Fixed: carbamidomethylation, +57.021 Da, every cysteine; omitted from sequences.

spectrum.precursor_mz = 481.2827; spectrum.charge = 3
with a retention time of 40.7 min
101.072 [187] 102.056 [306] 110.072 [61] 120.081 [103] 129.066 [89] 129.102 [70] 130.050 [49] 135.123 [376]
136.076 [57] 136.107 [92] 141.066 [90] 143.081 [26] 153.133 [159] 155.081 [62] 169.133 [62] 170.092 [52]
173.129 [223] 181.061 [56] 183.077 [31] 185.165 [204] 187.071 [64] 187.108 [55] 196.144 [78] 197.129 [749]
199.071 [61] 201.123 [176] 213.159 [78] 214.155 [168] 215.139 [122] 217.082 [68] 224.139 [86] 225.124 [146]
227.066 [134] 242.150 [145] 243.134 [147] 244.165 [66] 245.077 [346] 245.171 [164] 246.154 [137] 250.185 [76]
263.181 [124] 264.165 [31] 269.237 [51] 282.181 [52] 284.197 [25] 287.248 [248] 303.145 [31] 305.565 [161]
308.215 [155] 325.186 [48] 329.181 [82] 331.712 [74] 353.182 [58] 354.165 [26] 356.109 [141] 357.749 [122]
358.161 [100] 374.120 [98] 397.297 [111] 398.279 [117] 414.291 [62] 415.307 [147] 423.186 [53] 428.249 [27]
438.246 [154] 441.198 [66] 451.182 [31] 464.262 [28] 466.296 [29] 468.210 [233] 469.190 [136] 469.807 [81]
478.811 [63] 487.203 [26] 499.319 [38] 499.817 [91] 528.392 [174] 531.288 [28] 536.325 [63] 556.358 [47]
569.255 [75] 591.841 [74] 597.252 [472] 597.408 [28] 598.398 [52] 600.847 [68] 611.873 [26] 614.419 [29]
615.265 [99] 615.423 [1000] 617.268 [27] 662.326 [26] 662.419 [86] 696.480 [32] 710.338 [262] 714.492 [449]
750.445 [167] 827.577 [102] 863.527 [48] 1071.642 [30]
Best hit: QLEDELVSLQK(+6.02)K(+6.02) (prob. 0.99)
Chemical formula: C50[13C]12H108N16O22
Intensity explained: 69%
Bonds covered: 10 of 11
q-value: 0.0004
Observed mass: 1440.826 Da
Explained peaks: 101.072 a1, 102.056 immonium E, 135.123 y1-H2O, 136.107 y1-NH3, 153.133 y1, 173.129 int. SL-CO, 185.165 int. LV-CO, 187.108 int. VS, 201.123 int. SL, 213.159 int. LV, 214.155 a2, 215.139 int. LE-CO, 217.082 int. ED-CO, 224.139 b2-H2O, 225.124 b2-NH3, 227.066 int. ED-H2O, 242.150 b2, 243.134 int. LE, 245.077 int. ED, 263.181 int. QK(+6.02), 269.237 y2-H2O, 287.248 y2, 308.215 y5++, 329.181 int. SLQ, 353.182 b3-H2O, 354.165 b3-NH3, 356.109 int. EDE-H2O, 357.749 y6++, 358.161 int. LED, 374.120 int. EDE, 397.297 y3-H2O, 398.279 y3-NH3, 414.291 y7++, 415.307 y3, 428.249 int. VSLQ, 468.210 b4-H2O, 469.190 b4-NH3, 469.807 y8-H2O++, 478.811 y8++, 487.203 int. LEDE, 528.392 y4, 536.325 y9++, 591.841 y10-H2O++, 597.252 b5-H2O, 597.408 y5-H2O, 598.398 y5-NH3, 600.847 y10++, 615.265 b5, 615.423 y5, 696.480 y6-H2O, 710.338 b6-H2O, 714.492 y6, 827.577 y7, 1071.642 y9

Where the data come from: Source species: Mus musculus. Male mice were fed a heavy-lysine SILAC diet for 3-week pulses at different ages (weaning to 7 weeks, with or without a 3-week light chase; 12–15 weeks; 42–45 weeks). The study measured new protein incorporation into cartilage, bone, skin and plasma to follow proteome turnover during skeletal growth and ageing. Conditions of this sample: treatment: pulsed SILAC heavy lysine diet. Proteins were proteolysed with trypsin. Peptides were fragmented with HCD.